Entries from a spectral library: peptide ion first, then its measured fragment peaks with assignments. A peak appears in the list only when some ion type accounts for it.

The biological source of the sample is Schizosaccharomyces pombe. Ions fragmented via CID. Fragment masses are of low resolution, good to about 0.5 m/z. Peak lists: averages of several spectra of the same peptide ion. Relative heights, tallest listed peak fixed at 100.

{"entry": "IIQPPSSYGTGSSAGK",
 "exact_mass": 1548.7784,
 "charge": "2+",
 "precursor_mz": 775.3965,
 "m_z": [355.30,549.80,598.30,653.50,662.60,664.40,665.40,719.00,723.40,766.30,827.40,886.50,1098.60,1099.40,1195.50,1196.50,1306.70],
 "rel_int": [15.3,4.3,79.7,33.2,13.6,9.3,2.7,3.0,5.5,9.5,6.8,3.1,7.4,3.2,100.0,45.6,4.6],
 "assignment": ["b3","y12++","y13++","y14-H2O++","y14++","y8","y8 isotope","y15++","b7","p-H2O++","y9","b8","y12","y12 isotope","y13","y13 isotope","y14-NH3"]}
Certainty: very strong, 99%